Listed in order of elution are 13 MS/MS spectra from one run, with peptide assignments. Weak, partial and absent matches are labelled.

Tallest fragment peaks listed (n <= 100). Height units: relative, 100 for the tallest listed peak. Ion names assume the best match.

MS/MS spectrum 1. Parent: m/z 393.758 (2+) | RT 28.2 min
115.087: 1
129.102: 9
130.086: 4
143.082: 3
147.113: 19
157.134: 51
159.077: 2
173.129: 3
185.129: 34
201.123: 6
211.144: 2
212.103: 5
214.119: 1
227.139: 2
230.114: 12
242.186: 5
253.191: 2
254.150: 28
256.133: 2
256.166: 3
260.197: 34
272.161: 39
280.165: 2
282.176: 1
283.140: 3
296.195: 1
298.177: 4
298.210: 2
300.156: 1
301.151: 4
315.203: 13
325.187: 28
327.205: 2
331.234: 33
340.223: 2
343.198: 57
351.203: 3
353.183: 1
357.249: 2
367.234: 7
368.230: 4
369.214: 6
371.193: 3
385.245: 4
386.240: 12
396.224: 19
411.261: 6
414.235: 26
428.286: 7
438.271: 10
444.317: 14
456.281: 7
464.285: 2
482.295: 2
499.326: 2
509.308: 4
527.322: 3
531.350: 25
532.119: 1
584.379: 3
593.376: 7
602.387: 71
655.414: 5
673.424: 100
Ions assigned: y1 +K 147.113, y2 +L 260.197, y3 +A 331.234, y4 +L 444.317, y5 +S 531.350, y6 +A 602.387, y7 +A 673.424, b2 +IA 185.129, b3 +A 256.166, b4 +S 343.198, b5 +L 456.281, b6 +A 527.322, y1-18 129.102, y1-17 130.086, y2-18 242.186, y6-18 584.379, y7-18 655.414, b4-18 325.187, b5-18 438.271, b6-18 509.308, a2 157.134, a4 315.203, a5 428.286, a6 499.326, parent-17^2 385.245, internal AA-28 115.087, internal AA 143.082, internal AS 159.077, internal SL-28 173.129, internal SL 201.123, internal AAS-18 212.103, internal AAS 230.114, internal ASL-18 254.150, internal ASL 272.161, internal LAL 298.210
Leading candidate: IAASLALK (confidence 0.98)

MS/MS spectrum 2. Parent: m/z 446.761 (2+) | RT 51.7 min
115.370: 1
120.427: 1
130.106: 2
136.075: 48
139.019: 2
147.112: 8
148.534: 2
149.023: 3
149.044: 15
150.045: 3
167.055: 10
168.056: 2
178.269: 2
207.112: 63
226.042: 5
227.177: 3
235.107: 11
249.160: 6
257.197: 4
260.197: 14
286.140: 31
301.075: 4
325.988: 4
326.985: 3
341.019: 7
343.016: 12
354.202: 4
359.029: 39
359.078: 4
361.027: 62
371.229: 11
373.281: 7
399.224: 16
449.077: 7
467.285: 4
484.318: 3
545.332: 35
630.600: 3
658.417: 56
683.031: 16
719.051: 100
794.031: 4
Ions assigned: y1 +K 147.112, y2 +L 260.197, y3 +I 373.281, y5 +GD 545.332, y6 +I 658.417, b2 +AY 235.107, a2 207.112, internal IGD 286.140, internal IGDI 399.224, immonium Y 136.075
Leading candidate: AYIGDILK (confidence 0.70)

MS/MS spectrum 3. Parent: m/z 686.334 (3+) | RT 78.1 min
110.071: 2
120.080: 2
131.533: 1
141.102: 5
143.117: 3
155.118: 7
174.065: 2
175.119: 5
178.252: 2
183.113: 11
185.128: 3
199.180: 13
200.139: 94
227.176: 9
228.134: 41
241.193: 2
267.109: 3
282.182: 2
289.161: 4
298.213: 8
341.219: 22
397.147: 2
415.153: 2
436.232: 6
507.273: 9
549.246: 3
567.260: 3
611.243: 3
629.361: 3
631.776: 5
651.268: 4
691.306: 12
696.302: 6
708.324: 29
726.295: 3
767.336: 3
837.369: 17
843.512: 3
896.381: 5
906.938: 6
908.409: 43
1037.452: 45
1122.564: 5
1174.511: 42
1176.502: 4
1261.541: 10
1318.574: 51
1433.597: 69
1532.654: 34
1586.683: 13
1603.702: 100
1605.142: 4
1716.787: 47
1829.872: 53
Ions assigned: no ion series assigned
Leading candidate: no peptide assigned

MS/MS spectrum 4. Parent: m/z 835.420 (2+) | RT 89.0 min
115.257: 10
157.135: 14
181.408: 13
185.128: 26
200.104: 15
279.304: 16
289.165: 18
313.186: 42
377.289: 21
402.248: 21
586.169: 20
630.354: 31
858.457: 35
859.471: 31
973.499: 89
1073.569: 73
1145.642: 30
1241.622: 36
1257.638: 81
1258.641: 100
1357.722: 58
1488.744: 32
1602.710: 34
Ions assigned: no ion series assigned
Leading candidate: no confident match
Some peaks fit a peptide that may have been co-isolated: IAQVNAVDLDEVLNR (2+), giving b2 185.128, b3 313.186, y3 402.248, y5 630.354, y8 973.499, y11 1257.638

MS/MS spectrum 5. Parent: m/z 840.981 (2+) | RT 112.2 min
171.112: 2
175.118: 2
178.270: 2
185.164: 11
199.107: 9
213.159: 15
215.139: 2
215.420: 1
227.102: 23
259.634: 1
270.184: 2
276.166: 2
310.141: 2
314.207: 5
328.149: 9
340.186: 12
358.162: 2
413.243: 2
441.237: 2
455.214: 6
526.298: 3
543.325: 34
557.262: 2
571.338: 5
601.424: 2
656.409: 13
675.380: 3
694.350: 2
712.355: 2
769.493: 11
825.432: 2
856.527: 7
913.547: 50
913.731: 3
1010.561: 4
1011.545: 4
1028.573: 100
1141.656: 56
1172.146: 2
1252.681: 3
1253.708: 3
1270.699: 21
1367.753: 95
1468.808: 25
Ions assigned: no ion series assigned
Leading candidate: unknown

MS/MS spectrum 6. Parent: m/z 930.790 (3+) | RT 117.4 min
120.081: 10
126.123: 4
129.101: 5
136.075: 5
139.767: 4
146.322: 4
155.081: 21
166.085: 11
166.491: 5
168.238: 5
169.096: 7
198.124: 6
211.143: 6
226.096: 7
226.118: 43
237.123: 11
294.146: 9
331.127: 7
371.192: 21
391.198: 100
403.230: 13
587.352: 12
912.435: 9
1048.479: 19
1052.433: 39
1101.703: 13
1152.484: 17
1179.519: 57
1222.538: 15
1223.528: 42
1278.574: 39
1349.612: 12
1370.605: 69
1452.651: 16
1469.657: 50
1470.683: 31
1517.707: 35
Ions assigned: no ion series assigned
Leading candidate: not identified

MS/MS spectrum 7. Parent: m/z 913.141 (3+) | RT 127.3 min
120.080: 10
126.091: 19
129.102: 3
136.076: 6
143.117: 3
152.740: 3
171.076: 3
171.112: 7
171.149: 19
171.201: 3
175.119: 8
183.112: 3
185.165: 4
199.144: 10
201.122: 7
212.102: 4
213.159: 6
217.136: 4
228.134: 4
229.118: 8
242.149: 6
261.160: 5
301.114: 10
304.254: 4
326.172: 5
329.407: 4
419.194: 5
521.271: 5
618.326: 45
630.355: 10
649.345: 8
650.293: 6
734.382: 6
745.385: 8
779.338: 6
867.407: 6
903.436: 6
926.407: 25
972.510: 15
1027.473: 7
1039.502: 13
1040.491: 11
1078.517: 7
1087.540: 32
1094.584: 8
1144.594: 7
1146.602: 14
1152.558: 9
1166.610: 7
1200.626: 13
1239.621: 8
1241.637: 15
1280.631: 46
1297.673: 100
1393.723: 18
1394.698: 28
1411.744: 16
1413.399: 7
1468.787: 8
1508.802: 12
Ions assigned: no ion series assigned
Leading candidate: no peptide assigned

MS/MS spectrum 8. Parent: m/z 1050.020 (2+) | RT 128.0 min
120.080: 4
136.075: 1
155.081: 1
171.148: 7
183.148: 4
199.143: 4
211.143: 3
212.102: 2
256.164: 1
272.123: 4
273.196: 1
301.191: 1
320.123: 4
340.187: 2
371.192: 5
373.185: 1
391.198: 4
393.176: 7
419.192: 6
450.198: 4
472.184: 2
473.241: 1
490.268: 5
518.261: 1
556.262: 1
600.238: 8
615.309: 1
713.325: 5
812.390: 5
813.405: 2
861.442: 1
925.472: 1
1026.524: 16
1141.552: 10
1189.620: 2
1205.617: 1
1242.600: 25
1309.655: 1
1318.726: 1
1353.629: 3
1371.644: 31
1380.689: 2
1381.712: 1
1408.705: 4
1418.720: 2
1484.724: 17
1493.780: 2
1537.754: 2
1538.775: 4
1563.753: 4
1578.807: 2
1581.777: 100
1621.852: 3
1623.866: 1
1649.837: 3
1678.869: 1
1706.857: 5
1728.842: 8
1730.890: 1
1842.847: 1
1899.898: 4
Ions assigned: no ion series assigned
Leading candidate: unassigned

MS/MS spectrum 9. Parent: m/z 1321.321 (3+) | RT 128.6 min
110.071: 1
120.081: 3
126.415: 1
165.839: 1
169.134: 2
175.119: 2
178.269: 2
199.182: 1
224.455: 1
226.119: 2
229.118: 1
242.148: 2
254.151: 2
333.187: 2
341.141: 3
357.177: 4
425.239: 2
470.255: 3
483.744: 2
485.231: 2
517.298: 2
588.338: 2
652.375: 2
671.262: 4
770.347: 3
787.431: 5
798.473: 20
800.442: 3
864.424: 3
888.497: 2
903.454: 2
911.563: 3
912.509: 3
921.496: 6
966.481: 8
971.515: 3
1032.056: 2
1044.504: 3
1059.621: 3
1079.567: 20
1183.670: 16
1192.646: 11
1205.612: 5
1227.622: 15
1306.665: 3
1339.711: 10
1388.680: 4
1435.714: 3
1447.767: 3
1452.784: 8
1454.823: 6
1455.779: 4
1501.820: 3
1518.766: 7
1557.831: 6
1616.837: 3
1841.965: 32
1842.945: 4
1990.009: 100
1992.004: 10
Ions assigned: no ion series assigned
Leading candidate: unidentified

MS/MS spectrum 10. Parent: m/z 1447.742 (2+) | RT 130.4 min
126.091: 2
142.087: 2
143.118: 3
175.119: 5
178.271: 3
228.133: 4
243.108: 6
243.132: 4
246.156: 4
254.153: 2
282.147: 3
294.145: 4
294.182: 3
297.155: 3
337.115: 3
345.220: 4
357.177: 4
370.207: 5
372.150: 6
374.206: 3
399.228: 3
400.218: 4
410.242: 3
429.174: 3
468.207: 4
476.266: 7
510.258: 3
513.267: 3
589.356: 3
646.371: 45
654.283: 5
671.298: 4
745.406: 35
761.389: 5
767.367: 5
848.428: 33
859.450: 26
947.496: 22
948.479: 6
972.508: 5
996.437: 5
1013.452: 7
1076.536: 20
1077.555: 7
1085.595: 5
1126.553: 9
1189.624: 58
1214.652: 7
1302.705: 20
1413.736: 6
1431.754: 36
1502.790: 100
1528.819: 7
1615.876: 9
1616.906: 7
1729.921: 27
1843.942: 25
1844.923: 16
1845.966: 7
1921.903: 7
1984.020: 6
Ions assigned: no ion series assigned
Leading candidate: no peptide assigned

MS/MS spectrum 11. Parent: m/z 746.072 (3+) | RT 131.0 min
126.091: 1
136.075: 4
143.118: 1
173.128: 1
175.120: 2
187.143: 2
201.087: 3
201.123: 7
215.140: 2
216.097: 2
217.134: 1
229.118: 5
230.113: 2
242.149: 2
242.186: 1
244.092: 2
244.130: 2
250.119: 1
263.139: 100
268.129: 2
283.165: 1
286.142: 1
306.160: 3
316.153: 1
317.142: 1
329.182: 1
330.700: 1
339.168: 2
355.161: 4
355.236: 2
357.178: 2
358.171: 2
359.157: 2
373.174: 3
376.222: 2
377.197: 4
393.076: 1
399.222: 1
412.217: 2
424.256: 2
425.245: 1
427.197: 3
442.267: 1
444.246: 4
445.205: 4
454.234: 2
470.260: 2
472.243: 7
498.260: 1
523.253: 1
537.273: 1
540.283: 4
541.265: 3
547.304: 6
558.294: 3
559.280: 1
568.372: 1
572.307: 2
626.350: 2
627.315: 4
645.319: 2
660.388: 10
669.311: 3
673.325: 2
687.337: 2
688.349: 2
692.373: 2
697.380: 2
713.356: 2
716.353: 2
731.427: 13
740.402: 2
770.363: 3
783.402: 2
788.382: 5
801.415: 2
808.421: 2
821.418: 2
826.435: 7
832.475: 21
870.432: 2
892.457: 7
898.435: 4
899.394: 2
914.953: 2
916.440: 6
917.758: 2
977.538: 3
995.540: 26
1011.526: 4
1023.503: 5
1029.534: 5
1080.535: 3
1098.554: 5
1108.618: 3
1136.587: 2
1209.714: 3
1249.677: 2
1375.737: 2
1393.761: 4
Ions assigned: no ion series assigned
Leading candidate: no reliable match

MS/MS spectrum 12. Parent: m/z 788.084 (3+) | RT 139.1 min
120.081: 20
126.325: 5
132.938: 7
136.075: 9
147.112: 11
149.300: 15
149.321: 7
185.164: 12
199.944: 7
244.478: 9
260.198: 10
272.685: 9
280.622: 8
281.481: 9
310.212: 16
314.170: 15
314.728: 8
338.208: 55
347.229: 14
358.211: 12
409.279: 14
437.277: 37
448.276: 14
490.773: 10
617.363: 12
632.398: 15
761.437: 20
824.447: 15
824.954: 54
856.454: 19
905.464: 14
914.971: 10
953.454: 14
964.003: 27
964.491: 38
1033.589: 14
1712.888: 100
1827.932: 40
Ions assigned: no ion series assigned
Leading candidate: no peptide assigned

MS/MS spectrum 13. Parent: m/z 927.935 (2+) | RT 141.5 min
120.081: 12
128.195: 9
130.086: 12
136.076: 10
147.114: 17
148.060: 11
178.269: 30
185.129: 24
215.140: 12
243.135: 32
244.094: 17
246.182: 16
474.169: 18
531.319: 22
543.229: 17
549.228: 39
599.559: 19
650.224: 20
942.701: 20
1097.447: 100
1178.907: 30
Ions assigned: no ion series assigned
Leading candidate: unassigned

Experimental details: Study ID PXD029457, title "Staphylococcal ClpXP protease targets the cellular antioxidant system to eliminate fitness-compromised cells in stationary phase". The analysed material came from Staphylococcus aureus. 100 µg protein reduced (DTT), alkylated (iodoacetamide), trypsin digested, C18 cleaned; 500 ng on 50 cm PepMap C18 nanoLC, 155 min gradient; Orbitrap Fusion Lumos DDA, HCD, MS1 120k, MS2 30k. Proteins were subjected to digestion with trypsin. Measured on Orbitrap Fusion Lumos.